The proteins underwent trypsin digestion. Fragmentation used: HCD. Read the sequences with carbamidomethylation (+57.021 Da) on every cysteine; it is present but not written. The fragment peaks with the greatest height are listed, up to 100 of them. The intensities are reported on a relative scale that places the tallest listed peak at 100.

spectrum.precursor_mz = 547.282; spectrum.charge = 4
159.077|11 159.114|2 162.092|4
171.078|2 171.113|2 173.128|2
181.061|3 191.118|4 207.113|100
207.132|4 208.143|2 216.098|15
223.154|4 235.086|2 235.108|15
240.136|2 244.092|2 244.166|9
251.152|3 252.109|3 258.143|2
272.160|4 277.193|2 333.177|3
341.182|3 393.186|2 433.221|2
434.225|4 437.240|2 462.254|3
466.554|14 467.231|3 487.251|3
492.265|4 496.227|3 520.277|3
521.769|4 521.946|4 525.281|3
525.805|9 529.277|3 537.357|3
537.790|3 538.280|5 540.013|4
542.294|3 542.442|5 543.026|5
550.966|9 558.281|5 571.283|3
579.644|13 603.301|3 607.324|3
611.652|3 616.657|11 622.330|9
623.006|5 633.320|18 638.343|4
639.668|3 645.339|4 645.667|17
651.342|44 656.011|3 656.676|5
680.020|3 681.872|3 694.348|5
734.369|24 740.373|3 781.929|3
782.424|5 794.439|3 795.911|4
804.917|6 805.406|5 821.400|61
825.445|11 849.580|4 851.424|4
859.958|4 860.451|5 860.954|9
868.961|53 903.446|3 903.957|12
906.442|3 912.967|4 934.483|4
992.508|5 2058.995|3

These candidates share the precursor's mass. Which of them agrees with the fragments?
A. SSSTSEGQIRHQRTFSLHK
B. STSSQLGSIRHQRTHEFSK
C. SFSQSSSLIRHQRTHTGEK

(C)

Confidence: high
Assignments: 207.113: a2 | 235.108: b2 | 258.143: y2-H2O | 333.177: y3 | 434.225: y4 | 538.280: b10-H2O^2 | 543.026: prec-NH3^4 | 571.283: y5 | 579.644: y15^3 | 622.330: y16^3 | 651.342: y17^3 | 681.872: y11^2 | 781.929: y13^2 | 782.424: y13^2 isotope | 825.445: y14^2 | 859.958: y15-H2O^2 | 860.451: y15-NH3^2 | 860.954: y15-NH3^2 isotope | 868.961: y15^2